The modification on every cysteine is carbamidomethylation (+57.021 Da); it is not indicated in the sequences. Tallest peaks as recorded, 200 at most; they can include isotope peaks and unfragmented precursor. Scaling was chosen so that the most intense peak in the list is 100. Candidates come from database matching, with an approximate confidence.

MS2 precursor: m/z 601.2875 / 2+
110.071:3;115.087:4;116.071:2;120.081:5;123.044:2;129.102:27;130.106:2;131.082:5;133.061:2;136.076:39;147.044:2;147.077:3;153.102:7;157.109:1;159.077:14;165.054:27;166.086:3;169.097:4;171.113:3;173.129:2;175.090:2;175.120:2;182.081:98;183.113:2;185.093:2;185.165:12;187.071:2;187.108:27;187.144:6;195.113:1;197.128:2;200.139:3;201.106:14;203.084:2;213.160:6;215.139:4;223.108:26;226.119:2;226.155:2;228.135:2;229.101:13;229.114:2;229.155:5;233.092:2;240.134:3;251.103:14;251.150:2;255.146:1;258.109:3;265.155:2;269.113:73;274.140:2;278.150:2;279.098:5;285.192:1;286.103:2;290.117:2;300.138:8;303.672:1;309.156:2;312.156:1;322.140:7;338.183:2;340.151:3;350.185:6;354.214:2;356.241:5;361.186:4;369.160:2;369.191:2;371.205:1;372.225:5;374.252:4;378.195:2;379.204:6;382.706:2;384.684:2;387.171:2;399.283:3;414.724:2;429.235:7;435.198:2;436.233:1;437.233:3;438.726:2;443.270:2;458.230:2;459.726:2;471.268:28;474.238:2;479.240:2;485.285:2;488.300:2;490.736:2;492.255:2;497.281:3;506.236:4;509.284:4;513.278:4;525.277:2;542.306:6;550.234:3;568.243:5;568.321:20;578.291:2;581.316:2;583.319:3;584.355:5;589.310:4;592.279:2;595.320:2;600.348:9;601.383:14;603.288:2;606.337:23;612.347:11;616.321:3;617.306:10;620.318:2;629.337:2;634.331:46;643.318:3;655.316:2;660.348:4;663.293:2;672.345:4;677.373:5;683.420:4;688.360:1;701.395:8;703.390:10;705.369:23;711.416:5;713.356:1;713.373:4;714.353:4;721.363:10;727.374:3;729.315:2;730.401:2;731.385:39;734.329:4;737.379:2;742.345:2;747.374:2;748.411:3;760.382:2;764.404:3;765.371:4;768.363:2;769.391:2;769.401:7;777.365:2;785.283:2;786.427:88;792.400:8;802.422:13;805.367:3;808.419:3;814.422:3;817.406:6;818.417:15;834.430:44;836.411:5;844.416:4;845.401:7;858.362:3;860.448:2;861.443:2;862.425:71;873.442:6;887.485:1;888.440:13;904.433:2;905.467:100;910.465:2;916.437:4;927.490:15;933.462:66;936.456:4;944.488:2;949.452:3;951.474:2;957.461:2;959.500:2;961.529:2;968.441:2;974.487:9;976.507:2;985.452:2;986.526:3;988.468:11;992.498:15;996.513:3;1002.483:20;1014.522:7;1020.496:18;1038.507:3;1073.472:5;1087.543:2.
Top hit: KARDYPMASY - 0.99
Monoisotopic mass: 1200.5597 Da; Matched intensity: 53%; Bonds covered: 9 of 9; Measured neutral mass: 1200.560 Da; Stretches of unproven order: none
Annotation: 182.081 [y1]; 269.113 [y2]; 340.151 [y3]; 568.243 [y5]; 1073.472 [y9]; 200.139 [b2]; 356.241 [b3]; 471.268 [b4]; 634.331 [b5]; 731.385 [b6]; 862.425 [b7]; 933.462 [b8]; 1020.496 [b9]; 251.103 [y2-H2O]; 322.140 [y3-H2O]; 550.234 [y5-H2O]; 183.113 [b2-NH3]; 616.321 [b5-H2O]; 617.306 [b5-NH3]; 309.156 [b5-NH3++]; 713.373 [b6-H2O]; 714.353 [b6-NH3]; 844.416 [b7-H2O]; 845.401 [b7-NH3]; 916.437 [b8-NH3]; 458.230 [b8-H2O++]; 1002.483 [b9-H2O]; 443.270 [a4]; 606.337 [a5]; 703.390 [a6]; 834.430 [a7]; 905.467 [a8]; 992.498 [a9]; 592.279 [precursor-H2O++]; 131.082 [AS-CO internal]; 159.077 [AS internal]; 175.090 [MA-CO internal]; 201.106 [PM-CO internal]; 203.084 [MA internal]; 229.101 [PM internal]; 279.098 [DY internal]; 290.117 [MAS internal]; 300.138 [PMA internal]; 387.171 [PMAS internal]; 435.198 [RDY internal]; 506.236 [ARDY internal]; 136.076 [immonium Y]

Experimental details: Sample organism: Caenorhabditis elegans. Recorded for this sample: strain: syp-4::ha(ie29); gfp::cosa-1(meIs8); genotype: HA-tagged SYP-4, GFP-tagged COSA-1; material: meiotic nuclei from germline; time: young adult (48 hours after L1); medium: peptone-enriched nematode growth medium with E. coli OP50; treatment: bait: anti-HA antibody (SYP-4::HA); extract: anti-HA immunoprecipitation, in-gel digestion. Digestion was done with chymotrypsin.